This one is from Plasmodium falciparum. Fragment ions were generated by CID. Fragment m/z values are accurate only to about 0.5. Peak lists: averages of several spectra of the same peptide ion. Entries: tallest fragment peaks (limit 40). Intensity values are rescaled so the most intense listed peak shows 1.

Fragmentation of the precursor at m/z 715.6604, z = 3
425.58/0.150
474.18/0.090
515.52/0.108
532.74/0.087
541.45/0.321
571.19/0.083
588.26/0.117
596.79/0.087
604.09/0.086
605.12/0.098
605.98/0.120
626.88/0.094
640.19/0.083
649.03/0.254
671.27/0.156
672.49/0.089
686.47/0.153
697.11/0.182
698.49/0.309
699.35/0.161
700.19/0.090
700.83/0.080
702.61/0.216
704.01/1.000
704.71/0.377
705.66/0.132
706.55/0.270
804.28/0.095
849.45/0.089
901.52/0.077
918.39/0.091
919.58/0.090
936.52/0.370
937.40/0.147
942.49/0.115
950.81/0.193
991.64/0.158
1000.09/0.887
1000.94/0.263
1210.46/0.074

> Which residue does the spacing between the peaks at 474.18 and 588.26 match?
The peaks are 114.08 apart, matching asparagine (N) with residue mass 114.04.

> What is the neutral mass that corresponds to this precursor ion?
Result 2143.959 Da; calc: (m/z − 1.00728) × 3.

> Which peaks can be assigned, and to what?
474.18 -> y_4, 588.26 -> y_5 +N, 702.61 -> y_6 +N, 849.45 -> y_7 +F, 936.52 -> y_8 +S, 671.27 -> y_11²⁺ +NYQ, 604.09 -> b_5, 804.28 -> b_7 +LS, 918.39 -> b_8 +N, 541.45 -> b_9²⁺ +Y, 649.03 -> b_11²⁺ +QS, 950.81 -> b_16²⁺, 1000.09 -> b_17²⁺ +V, 1210.46 -> y_10-NH3, 901.52 -> b_8-NH3, 937.40 -> y_8 isotope

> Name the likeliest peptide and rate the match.
1) LM[Oxidation]NDNLSNYQSFNNNNVK: 99%

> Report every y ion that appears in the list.
y4, y5, y6, y7, y8 and y11.

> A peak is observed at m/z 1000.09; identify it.
You are looking at b_17²⁺ at m/z 1000.09, which corresponds to the first 17 residues (LMNDNLSNYQSFNNNNV), charge 2+.

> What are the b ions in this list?
b5, b7, b8, b9, b11, b16 and b17.